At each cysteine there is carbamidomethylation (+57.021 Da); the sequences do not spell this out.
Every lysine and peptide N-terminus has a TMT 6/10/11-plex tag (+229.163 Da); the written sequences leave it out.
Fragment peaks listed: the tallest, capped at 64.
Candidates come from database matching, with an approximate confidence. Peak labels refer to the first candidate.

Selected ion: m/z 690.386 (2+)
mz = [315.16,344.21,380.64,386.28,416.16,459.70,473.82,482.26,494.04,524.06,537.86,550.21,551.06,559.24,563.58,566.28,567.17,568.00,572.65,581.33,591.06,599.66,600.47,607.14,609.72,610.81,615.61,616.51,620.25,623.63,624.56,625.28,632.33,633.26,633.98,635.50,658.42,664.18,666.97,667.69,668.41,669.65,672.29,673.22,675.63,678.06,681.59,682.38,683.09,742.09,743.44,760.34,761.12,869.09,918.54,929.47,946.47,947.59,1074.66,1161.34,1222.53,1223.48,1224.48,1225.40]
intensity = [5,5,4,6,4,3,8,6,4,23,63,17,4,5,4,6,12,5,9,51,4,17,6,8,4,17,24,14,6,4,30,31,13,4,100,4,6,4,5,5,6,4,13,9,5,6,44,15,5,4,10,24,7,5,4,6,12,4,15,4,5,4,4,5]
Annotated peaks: b1 at 386.28; y4-H2O at 416.16; b5^2 at 473.82; b6^2 at 537.86; b7^2 at 581.33; y5 at 620.25; b8^2 at 625.28; b3 at 632.33; b3 iso1 at 633.26; p-H2O^2 at 681.59; b4-NH3 at 743.44; b4 at 760.34; b5-NH3 at 929.47; b5 at 946.47; b5 iso1 at 947.59; b6 at 1074.66
Sequence: RFVQWQSSI (99%)
Intensity explained: 39%
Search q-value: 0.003
Order not shown by the fragments: F2-V3

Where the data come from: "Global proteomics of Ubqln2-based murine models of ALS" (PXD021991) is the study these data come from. Species listed for the study: Homo sapiens and Mus musculus. Sample details: material: hippocampus; tmt channels: Ubqln2 knockout and wild type littermates mixed; method: TMT10-plex SPS-MS3, Orbitrap Fusion; fraction: 3. The digesting enzyme was trypsin. The fragmentation method was CID. Low-resolution MS/MS; allow 0.5 m/z on fragment masses.